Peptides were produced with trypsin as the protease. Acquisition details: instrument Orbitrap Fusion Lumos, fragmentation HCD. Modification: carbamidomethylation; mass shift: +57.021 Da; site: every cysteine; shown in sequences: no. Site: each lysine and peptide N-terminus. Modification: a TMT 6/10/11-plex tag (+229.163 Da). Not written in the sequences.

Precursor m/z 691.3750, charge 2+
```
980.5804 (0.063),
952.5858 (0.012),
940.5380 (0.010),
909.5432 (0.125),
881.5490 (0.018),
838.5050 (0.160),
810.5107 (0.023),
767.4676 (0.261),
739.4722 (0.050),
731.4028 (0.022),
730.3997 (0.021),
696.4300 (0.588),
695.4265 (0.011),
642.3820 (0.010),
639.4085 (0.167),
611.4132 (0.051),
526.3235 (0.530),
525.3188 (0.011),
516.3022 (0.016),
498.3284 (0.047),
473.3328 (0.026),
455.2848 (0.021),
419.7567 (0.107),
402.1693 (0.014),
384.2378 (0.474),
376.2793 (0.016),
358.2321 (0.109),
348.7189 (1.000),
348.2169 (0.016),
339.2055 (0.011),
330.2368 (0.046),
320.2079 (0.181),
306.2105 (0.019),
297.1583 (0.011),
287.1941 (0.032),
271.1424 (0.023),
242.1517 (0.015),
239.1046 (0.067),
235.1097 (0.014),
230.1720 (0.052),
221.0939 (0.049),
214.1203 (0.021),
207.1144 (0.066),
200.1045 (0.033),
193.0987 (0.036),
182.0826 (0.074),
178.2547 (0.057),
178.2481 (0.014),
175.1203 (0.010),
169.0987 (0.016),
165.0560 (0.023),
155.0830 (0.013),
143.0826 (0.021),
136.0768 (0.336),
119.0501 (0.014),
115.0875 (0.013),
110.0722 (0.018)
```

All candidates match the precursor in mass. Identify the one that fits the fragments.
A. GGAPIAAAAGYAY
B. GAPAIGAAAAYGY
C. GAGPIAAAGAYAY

B, i.e. GAPAIGAAAAYGY.

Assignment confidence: 0.99
Fragment assignments: internal-AA-28 (115.0875), imm(Y) (136.0768), internal-AA (143.0826), internal-AP (169.0987), y1 (182.0826), internal-GAA (200.1045), internal-AY-28 (207.1144), internal-AAA (214.1203), y2-18 (221.0939), whole tag (230.1720), internal-AY (235.1097), y2 (239.1046), internal-AIG (242.1517), internal-GAAA (271.1424), b1 (287.1941), a2 (330.2368), internal-PAIG (339.2055), b2 (358.2321), y3 (402.1693), b3 (455.2848), a4 (498.3284), b4 (526.3235), a5 (611.4132), b5 (639.4085), b6 (696.4300), a7 (739.4722), b7 (767.4676), a8 (810.5107), b8 (838.5050), a9 (881.5490), b9 (909.5432), a10 (952.5858), b10 (980.5804)